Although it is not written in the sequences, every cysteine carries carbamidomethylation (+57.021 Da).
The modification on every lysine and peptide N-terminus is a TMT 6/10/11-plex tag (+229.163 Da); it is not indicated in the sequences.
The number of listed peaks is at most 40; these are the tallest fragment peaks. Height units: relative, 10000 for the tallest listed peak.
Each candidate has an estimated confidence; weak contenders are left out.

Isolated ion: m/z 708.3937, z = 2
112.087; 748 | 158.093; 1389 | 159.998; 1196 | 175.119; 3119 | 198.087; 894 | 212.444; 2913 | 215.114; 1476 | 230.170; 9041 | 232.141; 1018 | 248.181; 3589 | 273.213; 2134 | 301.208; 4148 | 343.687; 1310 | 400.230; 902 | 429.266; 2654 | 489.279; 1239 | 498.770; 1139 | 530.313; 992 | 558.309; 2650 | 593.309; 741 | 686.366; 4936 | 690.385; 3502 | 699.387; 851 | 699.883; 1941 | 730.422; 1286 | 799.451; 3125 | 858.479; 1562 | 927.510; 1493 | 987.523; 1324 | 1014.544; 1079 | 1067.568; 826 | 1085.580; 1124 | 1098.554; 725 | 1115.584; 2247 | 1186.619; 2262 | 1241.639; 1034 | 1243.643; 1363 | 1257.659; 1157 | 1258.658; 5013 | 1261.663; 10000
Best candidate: AQEQLQSAVGR
Confidence in the match: 99%
Modified residues: only the fixed ones
Calculated monoisotopic mass: 1414.7731 Da
Error: -0.2 ppm
Backbone bonds with an ion: 10 of 10
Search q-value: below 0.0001
Source protein: Membrane-associated 30 kD protein-like (Synpcc7942_0794, Q31Q43)
Organism: Synechococcus elongatus
Order taken from the database: none
Interpreted peaks: 230.170 = tag ion; 686.366 = b4; 301.208 = b1; 799.451 = b5; 175.119 = y1; 429.266 = b2; 558.309 = b3; 1115.584 = y10; 273.213 = a1; 699.883 = precursor-NH3++; 858.479 = y8; 927.510 = b6; 215.114 = y2-NH3; 158.093 = y1-NH3; 987.523 = y9; 730.422 = y7; 489.279 = y5; 1085.580 = b8; 1014.544 = b7; 232.141 = y2; 530.313 = a3; 699.387 = precursor-H2O++; 1067.568 = b8-H2O; 112.087 = immonium R-NH3; 1098.554 = y10-NH3

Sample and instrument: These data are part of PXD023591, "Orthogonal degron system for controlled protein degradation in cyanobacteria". Biological source: Synechococcus elongatus PCC 7942 = FACHB-805. Experimental condition: strain: PCC 7942; method: TMT labelling, nanoLC-MS/MS Q Exactive HF-X, HCD DDA; mixed conditions: uninduced, 2 h induced, 4 h induced degron system (3 replicates each). Protein cleavage by trypsin.